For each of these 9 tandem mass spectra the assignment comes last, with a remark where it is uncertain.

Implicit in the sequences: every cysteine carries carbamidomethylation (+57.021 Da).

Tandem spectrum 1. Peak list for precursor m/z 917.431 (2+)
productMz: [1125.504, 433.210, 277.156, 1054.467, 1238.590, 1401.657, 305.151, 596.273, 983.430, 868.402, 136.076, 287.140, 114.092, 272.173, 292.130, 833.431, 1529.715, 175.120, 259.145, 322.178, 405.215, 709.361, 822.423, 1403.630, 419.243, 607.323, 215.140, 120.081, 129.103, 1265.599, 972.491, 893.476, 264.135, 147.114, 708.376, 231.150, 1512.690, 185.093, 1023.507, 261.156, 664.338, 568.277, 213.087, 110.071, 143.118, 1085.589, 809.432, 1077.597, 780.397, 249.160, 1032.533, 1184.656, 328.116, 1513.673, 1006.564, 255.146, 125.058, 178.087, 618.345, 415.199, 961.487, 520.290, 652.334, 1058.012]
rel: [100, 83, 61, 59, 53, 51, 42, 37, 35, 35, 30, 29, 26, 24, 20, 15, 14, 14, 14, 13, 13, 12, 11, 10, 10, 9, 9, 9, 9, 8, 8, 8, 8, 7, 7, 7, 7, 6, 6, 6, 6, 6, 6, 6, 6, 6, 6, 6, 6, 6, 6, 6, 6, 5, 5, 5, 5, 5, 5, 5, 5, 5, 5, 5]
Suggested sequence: [+42.0106]-VYQYLAADCTSTFPR
P(correct): 80%
Could also be: none found
Observed mass: 1832.847 Da
Explained peaks:
114.092  a1+
120.081  immonium F
136.076  immonium Y
175.120  y1+
255.146  y2-NH3+
264.135  internal-YQ-CO
272.173  y2+
277.156  a2+
287.140  b2-H2O+
292.130  internal-YQ
305.151  b2+
405.215  a3+
415.199  b3-H2O+
419.243  y3+
433.210  b3+
520.290  y4+
568.277  a4+
596.273  b4+
607.323  y5+
708.376  y6+
709.361  b5+
780.397  b6+
833.431  b7-H2O+
868.402  y7+
983.430  y8+
1054.467  y9+
1125.504  y10+
1238.590  y11+
1401.657  y12+
1512.690  y13-NH3+
1529.715  y13+

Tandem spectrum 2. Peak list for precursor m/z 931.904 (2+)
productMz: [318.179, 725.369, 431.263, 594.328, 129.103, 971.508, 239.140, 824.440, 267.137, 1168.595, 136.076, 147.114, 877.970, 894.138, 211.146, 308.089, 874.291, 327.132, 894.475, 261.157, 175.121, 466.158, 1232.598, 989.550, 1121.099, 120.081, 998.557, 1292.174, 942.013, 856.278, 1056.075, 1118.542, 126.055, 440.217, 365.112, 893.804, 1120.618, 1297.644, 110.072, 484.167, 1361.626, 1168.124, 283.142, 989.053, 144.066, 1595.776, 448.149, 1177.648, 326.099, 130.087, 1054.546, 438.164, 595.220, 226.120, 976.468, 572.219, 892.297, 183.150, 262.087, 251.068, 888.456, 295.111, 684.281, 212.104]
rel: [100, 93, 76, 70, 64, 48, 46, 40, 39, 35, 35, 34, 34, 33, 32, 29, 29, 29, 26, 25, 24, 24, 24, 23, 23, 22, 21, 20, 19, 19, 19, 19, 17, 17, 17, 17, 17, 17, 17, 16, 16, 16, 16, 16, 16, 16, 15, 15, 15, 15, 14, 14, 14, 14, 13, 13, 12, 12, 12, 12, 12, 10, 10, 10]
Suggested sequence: [+43.0058]-ENGGTENM[+15.9949]FVMYLGNK
P(correct): 80%
Could also be: none found
Observed mass: 1861.793 Da
Explained peaks:
120.081  immonium F
129.103  y1-H2O+
130.087  y1-NH3+
136.076  immonium Y
147.114  y1+
261.157  y2+
262.087  internal-NM[+15.9949]
295.111  internal-M[+15.9949]F
318.179  y3+
431.263  y4+
594.328  y5+
725.369  y6+
824.440  y7+
971.508  y8+
1054.546  y9-CH4SO+
1118.542  y9+
1168.595  y10-CH4SO+
1361.626  y11+

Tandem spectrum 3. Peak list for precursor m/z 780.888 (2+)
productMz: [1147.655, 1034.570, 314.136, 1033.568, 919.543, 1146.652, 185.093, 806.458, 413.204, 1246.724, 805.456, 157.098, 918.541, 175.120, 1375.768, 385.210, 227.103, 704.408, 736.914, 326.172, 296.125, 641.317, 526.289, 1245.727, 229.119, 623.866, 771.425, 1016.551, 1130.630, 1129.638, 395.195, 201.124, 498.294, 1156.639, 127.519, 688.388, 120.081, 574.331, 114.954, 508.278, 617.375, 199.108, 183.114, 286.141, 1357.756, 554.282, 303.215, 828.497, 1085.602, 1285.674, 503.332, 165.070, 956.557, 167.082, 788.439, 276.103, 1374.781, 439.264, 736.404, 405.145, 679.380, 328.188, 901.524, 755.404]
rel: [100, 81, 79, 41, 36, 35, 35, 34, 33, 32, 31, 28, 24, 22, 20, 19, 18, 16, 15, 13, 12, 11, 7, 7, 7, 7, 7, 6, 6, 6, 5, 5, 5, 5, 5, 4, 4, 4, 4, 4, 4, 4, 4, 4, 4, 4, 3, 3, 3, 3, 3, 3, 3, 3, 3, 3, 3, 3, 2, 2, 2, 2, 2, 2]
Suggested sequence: none found
Observed mass: 1559.761 Da

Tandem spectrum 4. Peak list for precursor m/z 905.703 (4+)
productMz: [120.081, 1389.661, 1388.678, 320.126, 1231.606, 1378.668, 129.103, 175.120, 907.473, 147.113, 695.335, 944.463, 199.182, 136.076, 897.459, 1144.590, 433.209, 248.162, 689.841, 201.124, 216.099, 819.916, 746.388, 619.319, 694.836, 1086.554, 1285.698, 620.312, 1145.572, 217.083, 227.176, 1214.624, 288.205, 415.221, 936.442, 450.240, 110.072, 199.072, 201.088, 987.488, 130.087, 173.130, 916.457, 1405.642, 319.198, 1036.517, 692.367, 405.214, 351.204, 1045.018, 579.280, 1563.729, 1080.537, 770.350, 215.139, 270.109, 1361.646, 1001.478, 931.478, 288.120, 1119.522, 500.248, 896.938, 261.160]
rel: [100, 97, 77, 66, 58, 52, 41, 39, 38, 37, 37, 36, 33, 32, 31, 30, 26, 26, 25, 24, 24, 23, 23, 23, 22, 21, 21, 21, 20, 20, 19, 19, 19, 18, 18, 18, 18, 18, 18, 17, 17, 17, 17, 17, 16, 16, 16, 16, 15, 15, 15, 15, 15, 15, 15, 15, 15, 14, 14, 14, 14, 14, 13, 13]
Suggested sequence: LITQM[+15.9949]QLSLAESEASLGNTNIPASDHYVGPN[+0.9840]GFK
P(correct): 40%
Could also be: LITQM[+15.9949]QLSLAESEASLGNTNIPASDHYVGPNGFK with an M+1 precursor (35%)
Observed mass: 3618.783 Da
Explained peaks for the first candidate:
110.072  immonium H
120.081  immonium F
129.103  y1-H2O+
130.087  y1-NH3+
136.076  immonium Y
147.113  y1+
199.182  a2+
227.176  b2+
320.126  internal-N[+0.9840]GF
351.204  y3+
433.209  y8-NH3++
620.312  y6+
695.335  y13++
916.457  y17++
936.442  y18-NH3++
1036.517  y20-NH3++
1045.018  y20++
1080.537  y21++
1388.678  y27++
1389.661  y13+

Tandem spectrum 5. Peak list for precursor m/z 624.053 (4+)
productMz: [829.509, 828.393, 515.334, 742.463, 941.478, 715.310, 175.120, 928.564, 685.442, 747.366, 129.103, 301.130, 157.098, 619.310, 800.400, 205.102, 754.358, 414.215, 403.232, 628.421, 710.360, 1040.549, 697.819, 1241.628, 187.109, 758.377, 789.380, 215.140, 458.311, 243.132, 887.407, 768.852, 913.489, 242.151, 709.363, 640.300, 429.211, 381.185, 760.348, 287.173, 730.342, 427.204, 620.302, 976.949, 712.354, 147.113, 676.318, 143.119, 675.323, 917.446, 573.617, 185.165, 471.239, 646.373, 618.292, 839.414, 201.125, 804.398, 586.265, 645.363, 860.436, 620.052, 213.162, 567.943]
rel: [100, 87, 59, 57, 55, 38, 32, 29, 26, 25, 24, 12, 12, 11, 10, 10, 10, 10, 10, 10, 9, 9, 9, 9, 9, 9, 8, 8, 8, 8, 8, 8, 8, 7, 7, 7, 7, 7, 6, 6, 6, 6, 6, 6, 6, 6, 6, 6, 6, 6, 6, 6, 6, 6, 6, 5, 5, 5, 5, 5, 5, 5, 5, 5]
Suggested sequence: KANDITDEVLDGLNPIQTDVER, carrying a calcium ion in place of two protons (+37.947 Da) at an undetermined site
P(correct): 90%
Could also be: none found
Protein match: Laminin subunit alpha-3 (LAMA3, Q16787)
Residues: 2294-2315
Observed mass: 2492.183 Da
Explained peaks:
175.120  y1+
403.232  y3+
429.211  b4+
619.310  y5+
697.819  y12++
730.342  y6-NH3+
747.366  y6+
754.358  y13++
758.377  b7+
760.348  b14-NH3++
768.852  b14++
860.436  y7+
887.407  b8+

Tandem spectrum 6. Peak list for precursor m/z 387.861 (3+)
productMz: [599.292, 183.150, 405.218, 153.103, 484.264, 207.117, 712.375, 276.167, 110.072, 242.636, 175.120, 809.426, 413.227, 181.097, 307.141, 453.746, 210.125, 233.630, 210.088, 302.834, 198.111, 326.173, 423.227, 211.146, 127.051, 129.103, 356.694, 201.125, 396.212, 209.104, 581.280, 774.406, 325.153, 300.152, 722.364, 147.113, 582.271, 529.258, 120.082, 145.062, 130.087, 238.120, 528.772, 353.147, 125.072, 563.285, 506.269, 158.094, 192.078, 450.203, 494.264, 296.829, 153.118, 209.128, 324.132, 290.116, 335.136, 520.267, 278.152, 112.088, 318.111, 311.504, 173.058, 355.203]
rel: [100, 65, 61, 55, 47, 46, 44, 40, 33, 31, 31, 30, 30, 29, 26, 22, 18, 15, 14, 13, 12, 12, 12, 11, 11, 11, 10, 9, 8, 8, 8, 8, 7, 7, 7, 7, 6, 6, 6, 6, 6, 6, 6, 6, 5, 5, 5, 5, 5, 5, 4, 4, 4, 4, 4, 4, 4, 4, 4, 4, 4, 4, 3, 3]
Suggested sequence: DGT[-18.0106]PPIDAHTR
P(correct): 75%
Could also be: D[-18.0106]GTPPIDAHTR (15%)
Too few site-determining ions to place the modification firmly.
Protein match: Transforming growth factor-beta-induced protein ig-h3 (TGFBI, Q15582)
Residues: 422-432
Observed mass: 1160.561 Da
Explained peaks for the first candidate:
110.072  immonium H
112.088  immonium R-NH3
145.062  a2+
153.103  internal-T[-18.0106]P-CO
158.094  y1-NH3+
173.058  b2+
175.120  y1+
181.097  internal-T[-18.0106]P
183.150  internal-PI-CO
198.111  y3-H2O++
207.117  y3++
209.104  internal-AH
211.146  internal-PI
233.630  y4-H2O++
238.120  internal-GT[-18.0106]P
242.636  y4++
276.167  y2+
278.152  internal-T[-18.0106]PP
300.152  y5++
302.834  y8+++
324.132  internal-DAH
325.153  a4+
326.173  internal-PID
335.136  b4-H2O+
353.147  b4+
356.694  y6++
396.212  y7-H2O++
405.218  y7++
413.227  y3+
423.227  internal-PPID
450.203  b5+
453.746  y8++
484.264  y4+
494.264  internal-PPIDA
563.285  b6+
581.280  y5-H2O+
582.271  y5-NH3+
599.292  y5+
712.375  y6+
809.426  y7+

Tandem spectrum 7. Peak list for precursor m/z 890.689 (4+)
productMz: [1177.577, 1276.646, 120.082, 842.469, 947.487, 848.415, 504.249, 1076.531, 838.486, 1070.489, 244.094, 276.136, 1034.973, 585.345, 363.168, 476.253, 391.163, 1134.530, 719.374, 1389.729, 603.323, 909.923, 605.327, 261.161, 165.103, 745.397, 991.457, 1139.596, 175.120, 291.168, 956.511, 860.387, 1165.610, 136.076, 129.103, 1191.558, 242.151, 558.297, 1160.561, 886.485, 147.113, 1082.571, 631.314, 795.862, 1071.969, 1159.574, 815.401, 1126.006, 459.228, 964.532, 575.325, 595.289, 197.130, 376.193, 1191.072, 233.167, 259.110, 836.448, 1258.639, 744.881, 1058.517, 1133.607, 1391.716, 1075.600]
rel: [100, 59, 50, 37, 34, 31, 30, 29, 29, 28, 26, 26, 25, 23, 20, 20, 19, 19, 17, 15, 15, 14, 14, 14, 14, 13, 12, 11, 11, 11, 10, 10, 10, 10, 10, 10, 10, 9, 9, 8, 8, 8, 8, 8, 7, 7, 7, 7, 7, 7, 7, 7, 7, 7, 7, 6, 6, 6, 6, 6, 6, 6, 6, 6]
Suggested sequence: VPFLQPPGQSQLQASYVEFRPSQGCSP[+15.9949]GYYR
P(correct): 35%
Could also be: none found
Observed mass: 3558.727 Da
Explained peaks:
120.082  immonium F
136.076  immonium Y
175.120  y1+
197.130  b2+
376.193  internal-VEF
585.345  b5+
595.289  internal-PPGQSQ
795.862  y13++
860.387  y14++
909.923  y15++
964.532  b9+
991.457  y16++
1034.973  y17++
1070.489  y18++
1126.006  y19-NH3++
1134.530  y19++
1191.072  y20++

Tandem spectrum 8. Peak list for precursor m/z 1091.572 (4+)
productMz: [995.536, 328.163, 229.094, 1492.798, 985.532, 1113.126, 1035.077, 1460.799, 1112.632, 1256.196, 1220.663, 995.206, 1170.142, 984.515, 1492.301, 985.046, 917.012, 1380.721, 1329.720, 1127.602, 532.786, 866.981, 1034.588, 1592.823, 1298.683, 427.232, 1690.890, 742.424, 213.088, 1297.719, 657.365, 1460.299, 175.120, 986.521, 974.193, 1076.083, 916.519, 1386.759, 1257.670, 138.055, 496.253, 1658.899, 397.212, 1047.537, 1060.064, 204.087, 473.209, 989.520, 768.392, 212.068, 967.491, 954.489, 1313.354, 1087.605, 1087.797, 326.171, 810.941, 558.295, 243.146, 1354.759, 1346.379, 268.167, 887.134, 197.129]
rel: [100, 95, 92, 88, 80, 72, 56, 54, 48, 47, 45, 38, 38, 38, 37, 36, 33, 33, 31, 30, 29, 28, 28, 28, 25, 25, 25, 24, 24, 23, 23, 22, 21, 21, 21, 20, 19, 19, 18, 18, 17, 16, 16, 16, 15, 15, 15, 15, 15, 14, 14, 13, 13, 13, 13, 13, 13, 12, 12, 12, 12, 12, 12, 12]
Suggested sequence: NNVVSVNKEPVAEPDIM[+15.9949]ATN[+0.9840]GVVHVITNVLQPPANRPQER
P(correct): 85%
Could also be: none found
Modified residues: oxidation on M17 and deamidation on N20
Bond coverage: 14 of 39
Protein match: Transforming growth factor-beta-induced protein ig-h3 (TGFBI, Q15582)
Residues: 603-642
Observed mass: 4362.259 Da
Explained peaks:
175.120  y1+
212.068  b2-NH3+
229.094  b2+
268.167  internal-PVA
326.171  internal-EPV
328.163  b3+
397.212  internal-EPVA
427.232  b4+
473.209  internal-PDIM[+15.9949]
496.253  b5-H2O+
532.786  y9++
866.981  y15++
916.519  y16++
967.491  b9-NH3+
984.515  b9+
985.046  y17++
1034.588  y18++
1047.537  y9-NH3+
1112.632  y20++
1113.126  y20++ isotope
1170.142  y21++
1220.663  y22++
1380.721  b13+
1386.759  y12-H2O+

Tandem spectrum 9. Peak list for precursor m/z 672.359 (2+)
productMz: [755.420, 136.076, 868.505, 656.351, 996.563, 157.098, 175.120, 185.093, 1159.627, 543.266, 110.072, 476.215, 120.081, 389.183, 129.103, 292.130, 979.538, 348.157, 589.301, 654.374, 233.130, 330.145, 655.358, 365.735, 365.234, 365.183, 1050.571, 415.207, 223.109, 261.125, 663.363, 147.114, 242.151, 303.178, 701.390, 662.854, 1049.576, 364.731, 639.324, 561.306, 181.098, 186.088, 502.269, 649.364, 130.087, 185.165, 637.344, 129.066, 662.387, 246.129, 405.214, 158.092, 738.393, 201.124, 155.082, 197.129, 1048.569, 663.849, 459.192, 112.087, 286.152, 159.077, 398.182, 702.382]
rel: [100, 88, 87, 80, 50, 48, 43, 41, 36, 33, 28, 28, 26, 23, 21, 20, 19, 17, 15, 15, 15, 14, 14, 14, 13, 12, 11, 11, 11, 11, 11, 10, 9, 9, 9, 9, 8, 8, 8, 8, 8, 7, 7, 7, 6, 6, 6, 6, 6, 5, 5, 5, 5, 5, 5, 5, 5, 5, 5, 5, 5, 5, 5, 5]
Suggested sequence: SPYQLVLQH[+15.9949]SR
P(correct): 70%
Could also be: none found
Observed mass: 1342.703 Da
Explained peaks:
110.072  immonium H
112.087  immonium R-NH3
136.076  immonium Y
157.098  a2+
158.092  y1-NH3+
175.120  y1+
185.093  b2+
233.130  internal-PY-CO
242.151  internal-QL
261.125  internal-PY
292.130  internal-YQ
330.145  b3-H2O+
348.157  b3+
389.183  internal-PYQ
398.182  y3-NH3+
405.214  internal-YQL
415.207  y3+
459.192  b4-NH3+
476.215  b4+
502.269  internal-PYQL
543.266  y4+
561.306  a5+
589.301  b5+
639.324  y5-NH3+
656.351  y5+
663.849  precursor-NH3++
738.393  y6-NH3+
755.420  y6+
868.505  y7+
979.538  y8-NH3+
996.563  y8+
1159.627  y9+

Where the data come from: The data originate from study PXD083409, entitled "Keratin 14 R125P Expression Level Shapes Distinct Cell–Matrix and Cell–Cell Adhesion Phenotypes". Organism(s): Homo sapiens. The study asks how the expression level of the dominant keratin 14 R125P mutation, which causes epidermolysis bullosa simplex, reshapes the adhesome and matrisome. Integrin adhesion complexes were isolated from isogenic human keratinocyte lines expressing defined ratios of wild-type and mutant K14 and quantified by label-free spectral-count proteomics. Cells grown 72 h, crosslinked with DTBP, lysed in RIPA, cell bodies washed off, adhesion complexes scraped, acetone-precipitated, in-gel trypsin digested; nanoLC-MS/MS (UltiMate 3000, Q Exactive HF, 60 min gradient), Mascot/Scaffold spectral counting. Proteins were cut into peptides with trypsin. Instrument: Q Exactive HF.